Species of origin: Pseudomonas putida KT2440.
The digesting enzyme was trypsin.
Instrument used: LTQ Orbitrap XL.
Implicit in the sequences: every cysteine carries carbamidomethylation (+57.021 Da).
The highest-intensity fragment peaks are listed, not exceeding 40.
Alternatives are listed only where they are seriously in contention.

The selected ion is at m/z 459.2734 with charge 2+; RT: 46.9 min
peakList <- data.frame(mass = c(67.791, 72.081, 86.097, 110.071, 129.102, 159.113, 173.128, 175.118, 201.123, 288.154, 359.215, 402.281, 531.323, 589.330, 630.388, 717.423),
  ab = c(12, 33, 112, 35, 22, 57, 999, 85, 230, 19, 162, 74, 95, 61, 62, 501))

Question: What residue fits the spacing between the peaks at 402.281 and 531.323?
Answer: The spacing of 129.042 matches glutamate (E), whose residue mass is 129.043.

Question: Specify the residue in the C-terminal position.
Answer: Lysine, K.

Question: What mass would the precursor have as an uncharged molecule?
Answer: It is 916.532 Da, since (m/z − 1.00728) × 2 gives that value.

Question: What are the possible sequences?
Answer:
* SISVEVRK (99%)

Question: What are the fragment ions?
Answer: {"402.281": "y3", "531.323": "y4", "630.388": "y5", "717.423": "y6", "359.215": "y6^2", "201.123": "b2", "288.154": "b3", "129.102": "y1-18", "173.128": "a2", "72.081": "immonium V", "86.097": "immonium L/I"}

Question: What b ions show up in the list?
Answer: b2 and b3.

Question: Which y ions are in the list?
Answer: y3, y4, y5 and y6.